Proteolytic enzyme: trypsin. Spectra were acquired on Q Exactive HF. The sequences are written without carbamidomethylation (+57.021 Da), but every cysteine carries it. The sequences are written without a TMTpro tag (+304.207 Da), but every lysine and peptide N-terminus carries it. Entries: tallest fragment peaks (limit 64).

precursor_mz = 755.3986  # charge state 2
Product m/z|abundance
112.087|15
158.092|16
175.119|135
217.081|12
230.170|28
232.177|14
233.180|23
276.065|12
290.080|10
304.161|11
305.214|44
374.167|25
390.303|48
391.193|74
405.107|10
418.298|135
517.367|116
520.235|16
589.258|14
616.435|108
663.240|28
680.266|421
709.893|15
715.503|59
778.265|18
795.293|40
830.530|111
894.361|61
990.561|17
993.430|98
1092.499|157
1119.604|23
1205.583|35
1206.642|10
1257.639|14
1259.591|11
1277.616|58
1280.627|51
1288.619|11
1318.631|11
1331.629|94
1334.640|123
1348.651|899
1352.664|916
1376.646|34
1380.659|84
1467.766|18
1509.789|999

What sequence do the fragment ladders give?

For the precursor at m/z 755.3986 in charge state 2+, the neutral mass is 1508.783 Da.

y ions read from the C-terminal end; the starting point is water plus a proton (19.018):
y1 175.119: +156.101 = R
y2 304.161: +129.042 = E
y3 391.193: +87.032 = S
y4 520.235: +129.042 = E
y5 680.266: +160.031 = C(+57.02)
y6 795.293: +115.027 = D
y7 894.361: +99.068 = V
y8 993.430: +99.069 = V
y9 1092.499: +99.069 = V
From the final y ion to the full peptide (MH+): 417.29 = L/I with the terminal +304.21

From a start of one proton (1.007), the b ions read from the N-terminal end:
b1 418.298: +417.291 = L/I with the terminal +304.21
b2 517.367: +99.069 = V
b3 616.435: +99.068 = V
b4 715.503: +99.068 = V
b5 830.530: +115.027 = D
b6 990.561: +160.031 = C(+57.02)
b7 1119.604: +129.043 = E
b8 1206.642: +87.038 = S
How far from the last b ion to MH+ minus water? 285.14 = a mass that would fit E + R, or V + W

Result: LVVVDCESER, 1508.783 Da (calculated). Note that the steps do not separate L from I.

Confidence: 99%
Ions assigned:
Imm-R-NH3: 112.087
y(1)-NH3: 158.092
y(1): 175.119
y(2): 304.161
cleaved tag: 305.214
y(3)-NH3: 374.167
a(1): 390.303
y(3): 391.193
int(DCE): 405.107
b(1): 418.298
b(2): 517.367
y(4): 520.235
b(3): 616.435
y(5)-NH3: 663.240
y(5): 680.266
b(4): 715.503
y(6)-NH3: 778.265
y(6): 795.293
b(5): 830.530
y(7): 894.361
b(6): 990.561
y(8): 993.430
y(9): 1092.499
b(7): 1119.604
b(8): 1206.642
prec: 1509.789